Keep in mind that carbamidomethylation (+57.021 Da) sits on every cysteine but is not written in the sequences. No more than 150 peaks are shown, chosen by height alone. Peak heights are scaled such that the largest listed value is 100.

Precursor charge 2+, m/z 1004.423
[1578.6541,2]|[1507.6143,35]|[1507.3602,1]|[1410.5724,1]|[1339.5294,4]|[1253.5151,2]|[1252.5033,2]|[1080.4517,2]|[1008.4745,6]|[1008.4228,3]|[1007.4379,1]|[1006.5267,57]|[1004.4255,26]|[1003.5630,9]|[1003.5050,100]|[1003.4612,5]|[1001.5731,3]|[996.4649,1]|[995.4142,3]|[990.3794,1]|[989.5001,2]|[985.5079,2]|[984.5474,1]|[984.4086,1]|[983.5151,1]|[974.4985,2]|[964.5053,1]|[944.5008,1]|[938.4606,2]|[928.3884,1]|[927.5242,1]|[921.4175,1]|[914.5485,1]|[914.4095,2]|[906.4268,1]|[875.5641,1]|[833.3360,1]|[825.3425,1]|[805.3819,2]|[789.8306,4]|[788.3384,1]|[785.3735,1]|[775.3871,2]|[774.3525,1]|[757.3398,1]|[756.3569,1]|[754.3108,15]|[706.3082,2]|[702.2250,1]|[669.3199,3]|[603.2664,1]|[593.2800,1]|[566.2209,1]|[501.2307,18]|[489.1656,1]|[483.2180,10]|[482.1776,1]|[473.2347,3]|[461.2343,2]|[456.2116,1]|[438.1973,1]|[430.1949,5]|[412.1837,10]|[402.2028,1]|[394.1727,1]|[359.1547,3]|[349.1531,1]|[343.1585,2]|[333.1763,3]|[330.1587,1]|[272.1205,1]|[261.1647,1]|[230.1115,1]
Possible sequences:
1) ASAEAAPASGDCDVNMQDAK - 99%
Modified residues: only the fixed ones | Calculated mass: 2006.8310 Da | Bonds covered: 12 of 19 | Measured neutral mass: 2006.831 Da
Explained peaks:
333.1763 y3
461.2343 y4
706.3082 y6
805.3819 y7
1080.4517 y9
1252.5033 y11
1339.5294 y12
1410.5724 y13
1507.6143 y14
754.3108 y14++
1578.6541 y15
789.8306 y15++
825.3425 y16++
230.1115 b3
359.1547 b4
430.1949 b5
501.2307 b6
669.3199 b8
756.3569 b9
928.3884 b11
412.1837 b5-H2O
483.2180 b6-H2O
473.2347 a6
995.4142 p-H2O++
1004.4255 p++
343.1585 internal AEAA
1253.5151 y11 M+1

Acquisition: The biological source of the sample is Arabidopsis thaliana. Sample conditions: extract: IgG bead affinity purification, in-gel tryptic digest. Proteolysis was carried out with trypsin. Run on maXis.